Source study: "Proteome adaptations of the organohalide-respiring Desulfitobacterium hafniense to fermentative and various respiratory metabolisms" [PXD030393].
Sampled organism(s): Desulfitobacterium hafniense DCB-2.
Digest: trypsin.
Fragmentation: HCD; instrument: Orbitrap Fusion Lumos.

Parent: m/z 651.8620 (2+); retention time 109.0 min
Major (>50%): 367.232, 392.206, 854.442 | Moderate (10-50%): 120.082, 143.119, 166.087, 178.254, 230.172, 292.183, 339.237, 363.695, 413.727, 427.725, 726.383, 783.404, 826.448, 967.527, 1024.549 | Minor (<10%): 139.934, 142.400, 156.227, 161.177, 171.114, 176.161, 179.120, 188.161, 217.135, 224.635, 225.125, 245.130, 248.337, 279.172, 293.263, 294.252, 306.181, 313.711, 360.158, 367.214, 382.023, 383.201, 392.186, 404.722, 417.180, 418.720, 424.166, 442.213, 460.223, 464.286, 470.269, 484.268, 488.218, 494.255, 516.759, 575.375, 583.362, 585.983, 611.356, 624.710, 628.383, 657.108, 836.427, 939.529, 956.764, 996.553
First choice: [+229.1629]-HPFDGALGIF
Confidence: firm
PTMs: a TMT 6/10/11-plex tag on the N-terminus
Elemental formula: C60[13C]4H92N13[15N]O15
Monoisotopic mass: 1301.6971 Da
Precursor error: +9.5 ppm
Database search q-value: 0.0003
Source protein: Reductive dehalogenase (Dhaf_0713, B8FVZ1)
Residues: 132-141
Protein's organism: Desulfitobacterium hafniense
Measured neutral mass: 1301.709 Da
Cleavage: one end was not made by the enzyme
Fragment assignments: 392.21 b5 2+, 367.23 b1, 854.44 b6, 427.73 b6 2+, 230.17 cleaved tag, 1024.55 b8, 783.40 b5, 826.45 a6, 726.38 b4, 143.12 int(LG-CO), 339.24 a1, 120.08 Imm-F, 166.09 y1, 967.53 b7, 417.18 int(PFDG), 217.14 int(PF-CO), 360.16 int(PFD), 611.36 b3, 279.17 y2, 939.53 a7, 418.72 b6-H2O 2+, 488.22 int(PFDGA), 996.55 a8, 583.36 a3, 171.11 int(LG), 464.29 b2, 484.27 b7 2+, 245.13 int(PF), 836.43 b6-H2O, 383.20 b5-H2O 2+